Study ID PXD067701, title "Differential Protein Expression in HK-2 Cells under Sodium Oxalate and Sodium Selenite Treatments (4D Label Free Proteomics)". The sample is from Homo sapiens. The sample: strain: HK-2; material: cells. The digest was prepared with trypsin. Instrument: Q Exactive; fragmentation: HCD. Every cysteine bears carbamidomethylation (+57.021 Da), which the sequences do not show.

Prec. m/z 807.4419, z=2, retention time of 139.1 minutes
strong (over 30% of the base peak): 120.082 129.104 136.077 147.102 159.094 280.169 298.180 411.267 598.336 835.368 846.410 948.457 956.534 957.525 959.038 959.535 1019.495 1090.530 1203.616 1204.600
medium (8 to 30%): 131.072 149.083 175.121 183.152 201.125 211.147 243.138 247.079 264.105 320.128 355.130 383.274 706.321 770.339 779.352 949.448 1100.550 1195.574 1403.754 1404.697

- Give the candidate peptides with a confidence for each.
  LPSLLAALEEESWR, 99%

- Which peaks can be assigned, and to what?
  y1 at 175.121, y5 at 706.321, y6 at 835.368, y7 at 948.457, y8 at 1019.495, y9 at 1090.530, y10 at 1203.616, b2 at 211.147, b3 at 298.180, b4 at 411.267, b3-18 at 280.169, a2 at 183.152, int(SL) at 201.125, int(LE) at 243.138, imm. W at 159.094

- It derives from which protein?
  Stalled ribosome sensor GCN1 (GCN1, Q92616), residues 1499 to 1512.

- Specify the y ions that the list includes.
  y1, y5, y6, y7, y8, y9 and y10.